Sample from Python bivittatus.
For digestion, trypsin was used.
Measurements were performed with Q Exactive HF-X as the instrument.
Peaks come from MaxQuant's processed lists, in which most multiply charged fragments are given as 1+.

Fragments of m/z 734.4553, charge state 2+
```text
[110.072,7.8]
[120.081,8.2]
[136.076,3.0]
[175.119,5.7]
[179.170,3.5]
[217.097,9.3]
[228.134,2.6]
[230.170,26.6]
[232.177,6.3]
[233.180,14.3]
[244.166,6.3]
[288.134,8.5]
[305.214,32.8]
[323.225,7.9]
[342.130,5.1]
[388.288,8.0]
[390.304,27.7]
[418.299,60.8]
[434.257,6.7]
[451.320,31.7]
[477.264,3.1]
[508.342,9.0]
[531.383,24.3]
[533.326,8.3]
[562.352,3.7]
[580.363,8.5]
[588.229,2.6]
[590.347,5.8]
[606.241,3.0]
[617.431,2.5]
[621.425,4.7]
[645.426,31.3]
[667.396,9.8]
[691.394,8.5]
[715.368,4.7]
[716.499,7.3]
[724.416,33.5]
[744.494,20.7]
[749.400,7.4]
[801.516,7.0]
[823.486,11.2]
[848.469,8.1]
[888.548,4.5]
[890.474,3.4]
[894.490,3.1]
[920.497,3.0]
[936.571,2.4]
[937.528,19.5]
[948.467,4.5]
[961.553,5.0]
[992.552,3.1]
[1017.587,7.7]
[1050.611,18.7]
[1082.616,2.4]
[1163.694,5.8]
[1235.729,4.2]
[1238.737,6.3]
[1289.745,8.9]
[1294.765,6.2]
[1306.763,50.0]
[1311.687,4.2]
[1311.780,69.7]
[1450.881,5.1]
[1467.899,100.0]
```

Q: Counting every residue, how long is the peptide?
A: Peptide length = 8 residues.

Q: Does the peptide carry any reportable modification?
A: Yes - a TMTpro tag on the N-terminus and a TMTpro tag on K8.

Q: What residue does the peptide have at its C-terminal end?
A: Residue: lysine (K).

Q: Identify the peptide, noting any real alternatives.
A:
  (tmtpro)-IINVGSEK(tmtpro) 0.99

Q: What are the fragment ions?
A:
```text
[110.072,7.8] [n/a]
[120.081,8.2] [n/a]
[136.076,3.0] [n/a]
[175.119,5.7] [n/a]
[179.170,3.5] [n/a]
[217.097,9.3] [n/a]
[228.134,2.6] [n/a]
[230.170,26.6] [n/a]
[232.177,6.3] [n/a]
[233.180,14.3] [n/a]
[244.166,6.3] [n/a]
[288.134,8.5] [n/a]
[305.214,32.8] [tag ion]
[323.225,7.9] [n/a]
[342.130,5.1] [n/a]
[388.288,8.0] [n/a]
[390.304,27.7] [a1]
[418.299,60.8] [b1]
[434.257,6.7] [n/a]
[451.320,31.7] [y1]
[477.264,3.1] [n/a]
[508.342,9.0] [n/a]
[531.383,24.3] [b2]
[533.326,8.3] [n/a]
[562.352,3.7] [y2-H2O]
[580.363,8.5] [y2]
[588.229,2.6] [n/a]
[590.347,5.8] [n/a]
[606.241,3.0] [n/a]
[617.431,2.5] [a3]
[621.425,4.7] [n/a]
[645.426,31.3] [b3]
[667.396,9.8] [y3]
[691.394,8.5] [n/a]
[715.368,4.7] [n/a]
[716.499,7.3] [a4]
[724.416,33.5] [y4]
[744.494,20.7] [b4]
[749.400,7.4] [n/a]
[801.516,7.0] [b5]
[823.486,11.2] [y5]
[848.469,8.1] [n/a]
[888.548,4.5] [b6]
[890.474,3.4] [n/a]
[894.490,3.1] [n/a]
[920.497,3.0] [y6-NH3]
[936.571,2.4] [n/a]
[937.528,19.5] [y6]
[948.467,4.5] [n/a]
[961.553,5.0] [n/a]
[992.552,3.1] [n/a]
[1017.587,7.7] [b7]
[1050.611,18.7] [y7]
[1082.616,2.4] [n/a]
[1163.694,5.8] [n/a]
[1235.729,4.2] [n/a]
[1238.737,6.3] [n/a]
[1289.745,8.9] [n/a]
[1294.765,6.2] [n/a]
[1306.763,50.0] [n/a]
[1311.687,4.2] [n/a]
[1311.780,69.7] [n/a]
[1450.881,5.1] [n/a]
[1467.899,100.0] [precursor]
```